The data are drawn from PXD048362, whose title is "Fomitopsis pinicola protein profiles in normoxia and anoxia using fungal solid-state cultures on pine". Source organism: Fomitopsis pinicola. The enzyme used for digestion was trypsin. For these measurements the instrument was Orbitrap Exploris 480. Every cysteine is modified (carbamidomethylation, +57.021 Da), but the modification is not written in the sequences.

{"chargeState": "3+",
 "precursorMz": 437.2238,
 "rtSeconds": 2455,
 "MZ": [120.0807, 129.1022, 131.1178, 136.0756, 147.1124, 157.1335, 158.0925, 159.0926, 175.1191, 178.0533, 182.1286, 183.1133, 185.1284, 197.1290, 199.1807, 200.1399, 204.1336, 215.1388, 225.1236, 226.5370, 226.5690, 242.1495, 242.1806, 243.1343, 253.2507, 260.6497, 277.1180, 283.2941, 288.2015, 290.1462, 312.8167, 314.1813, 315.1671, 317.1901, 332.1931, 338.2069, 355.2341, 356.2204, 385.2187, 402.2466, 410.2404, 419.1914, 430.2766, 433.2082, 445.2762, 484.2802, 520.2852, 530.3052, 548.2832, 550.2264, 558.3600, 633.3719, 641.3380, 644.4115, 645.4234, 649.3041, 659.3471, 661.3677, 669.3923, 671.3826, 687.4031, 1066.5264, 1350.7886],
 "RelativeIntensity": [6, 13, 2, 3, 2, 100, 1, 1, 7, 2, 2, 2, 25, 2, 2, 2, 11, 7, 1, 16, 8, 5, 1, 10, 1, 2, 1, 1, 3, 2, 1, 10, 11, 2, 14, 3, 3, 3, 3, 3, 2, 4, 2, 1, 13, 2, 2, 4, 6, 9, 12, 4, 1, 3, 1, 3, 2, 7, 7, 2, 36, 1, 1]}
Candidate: IRDYLVMEDR (90%)
Mods: none
Calculated monoisotopic mass: 1308.6496 Da
Mass error: -0.0 ppm
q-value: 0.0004
Neutral mass: 1308.650 Da
Order not shown by the fragments: I1-D3
Assigned peaks:
* 175.12 = y(1)
* 290.15 = y(2)
* 419.19 = y(3)
* 550.23 = y(4)
* 649.30 = y(5)
* 385.22 = b(3)
* 548.28 = b(4)
* 661.37 = b(5)
* 158.09 = y(1)-NH3
* 520.29 = a(4)
* 633.37 = a(5)
* 136.08 = Y immonium
Likely interfering peptide: AIELLQGK [z=2] - y(1) 147.11, b(2) 185.13, y(2) 204.13, y(3) 332.19, y(4) 445.28, y(5) 558.36, y(6) 687.40